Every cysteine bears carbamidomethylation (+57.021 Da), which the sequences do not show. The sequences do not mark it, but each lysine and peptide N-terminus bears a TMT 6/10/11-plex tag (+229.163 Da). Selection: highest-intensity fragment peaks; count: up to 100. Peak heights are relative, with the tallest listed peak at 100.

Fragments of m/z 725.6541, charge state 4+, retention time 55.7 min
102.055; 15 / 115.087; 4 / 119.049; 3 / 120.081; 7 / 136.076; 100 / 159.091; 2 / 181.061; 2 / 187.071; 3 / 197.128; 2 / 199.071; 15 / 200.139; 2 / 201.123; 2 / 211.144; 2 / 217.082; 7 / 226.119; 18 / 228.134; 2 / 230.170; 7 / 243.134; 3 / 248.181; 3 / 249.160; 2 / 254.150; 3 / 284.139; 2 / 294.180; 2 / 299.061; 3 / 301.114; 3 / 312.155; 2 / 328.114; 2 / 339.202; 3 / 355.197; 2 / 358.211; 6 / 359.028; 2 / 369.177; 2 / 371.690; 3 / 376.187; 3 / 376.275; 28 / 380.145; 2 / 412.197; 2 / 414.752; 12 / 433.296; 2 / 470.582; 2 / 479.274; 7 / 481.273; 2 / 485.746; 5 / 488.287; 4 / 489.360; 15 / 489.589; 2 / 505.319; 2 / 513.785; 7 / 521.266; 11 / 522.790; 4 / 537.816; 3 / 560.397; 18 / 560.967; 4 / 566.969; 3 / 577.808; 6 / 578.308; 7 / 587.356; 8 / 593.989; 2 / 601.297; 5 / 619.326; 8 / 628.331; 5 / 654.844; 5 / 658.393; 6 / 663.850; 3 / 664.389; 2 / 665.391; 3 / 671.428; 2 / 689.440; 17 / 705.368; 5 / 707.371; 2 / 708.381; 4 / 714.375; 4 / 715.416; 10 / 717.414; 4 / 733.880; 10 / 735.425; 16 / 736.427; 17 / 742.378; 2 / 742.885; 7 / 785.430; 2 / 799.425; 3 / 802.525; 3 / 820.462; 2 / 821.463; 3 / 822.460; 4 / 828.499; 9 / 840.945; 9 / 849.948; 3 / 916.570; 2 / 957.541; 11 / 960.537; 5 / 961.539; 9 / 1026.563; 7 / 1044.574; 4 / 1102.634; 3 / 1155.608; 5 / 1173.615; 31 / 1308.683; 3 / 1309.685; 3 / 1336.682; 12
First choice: DM[Oxidation]LHLDALTATGLTVGENLEALK [very strong]
Modified residues: oxidation on M2 | Chemical formula: C121[13C]8H217N29[15N]2O41S | Monoisotopic mass: 2898.5778 Da | Backbone bonds with an ion: 17 of 22 | Taxon: Oceanidesulfovibrio marinus | Neutral mass: 2898.587 Da | Order taken from the database: D1-H4, L5-D6, G16-E17
Ions assigned: imm E at 102.055; cleaved tag at 230.170; internal GEN at 301.114; b4^2 at 371.690; y1 at 376.275; b6^2 at 485.746; y2 at 489.360; b7^2 at 521.266; y3 at 560.397; b8^2 at 577.808; b8^2 iso1 at 578.308; b9-H2O^2 at 619.326; b9^2 at 628.331; b10-H2O^2 at 654.844; b10^2 at 663.850; y4-H2O at 671.428; y4 at 689.440; b11-H2O^2 at 705.368; b11^2 at 714.375; b12-H2O^2 at 733.880; b4 at 742.378; b12^2 at 742.885; b13^2 at 799.425; y5 at 802.525; b14-H2O^2 at 840.945; b14^2 at 849.948; y6 at 916.570; y8 at 1102.634; b10-H2O at 1308.683; b10-H2O iso1 at 1309.685

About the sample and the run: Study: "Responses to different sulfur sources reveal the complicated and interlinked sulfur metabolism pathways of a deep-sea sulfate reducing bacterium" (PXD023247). The origin of the sample is Oceanidesulfovibrio marinus. Proteins were subjected to digestion with trypsin. The fragmentation method was HCD, and the measurements were made on Q Exactive Plus.